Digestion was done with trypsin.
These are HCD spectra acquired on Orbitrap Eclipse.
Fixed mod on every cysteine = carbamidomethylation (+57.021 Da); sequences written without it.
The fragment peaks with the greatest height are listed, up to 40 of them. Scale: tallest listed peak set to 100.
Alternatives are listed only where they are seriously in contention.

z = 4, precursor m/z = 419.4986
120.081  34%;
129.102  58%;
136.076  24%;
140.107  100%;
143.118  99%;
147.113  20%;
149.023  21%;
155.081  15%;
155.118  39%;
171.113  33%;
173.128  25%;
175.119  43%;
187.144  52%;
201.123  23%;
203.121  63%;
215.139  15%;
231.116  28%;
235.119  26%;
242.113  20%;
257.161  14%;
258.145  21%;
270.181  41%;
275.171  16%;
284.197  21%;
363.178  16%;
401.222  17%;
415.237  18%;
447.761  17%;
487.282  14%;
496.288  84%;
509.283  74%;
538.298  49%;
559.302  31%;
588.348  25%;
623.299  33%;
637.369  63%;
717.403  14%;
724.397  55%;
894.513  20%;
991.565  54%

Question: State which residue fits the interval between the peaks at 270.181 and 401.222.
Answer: The step is 131.041; methionine (M) has residue mass 131.040 and matches it.

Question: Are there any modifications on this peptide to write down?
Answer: Yes, namely propionylation on K6.

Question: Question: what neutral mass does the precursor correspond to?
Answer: Subtract 1.00728 from the m/z and multiply the result by 4: 1673.965 Da.

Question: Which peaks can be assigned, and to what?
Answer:
129.102: y1-18
143.118: a2
147.113: y1
155.081: PG internal
171.113: b2
173.128: SI-28 internal
201.123: SI internal
203.121: VM-28 internal
231.116: VM internal
235.119: PH internal
242.113: PGS internal
257.161: y2-18
258.145: y2-17
270.181: b3
275.171: y2
284.197: VK[+56.0262] internal
363.178: PHQ internal
401.222: b4
415.237: MVK[+56.0262] internal
447.761: y8(2+)
487.282: y9-18(2+)
496.288: y9(2+)
509.283: y4
588.348: y10(2+)
894.513: y8
991.565: y9

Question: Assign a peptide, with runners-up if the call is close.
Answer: GLVMVK[+56.0262]PGSIKPHQK - probable, 90%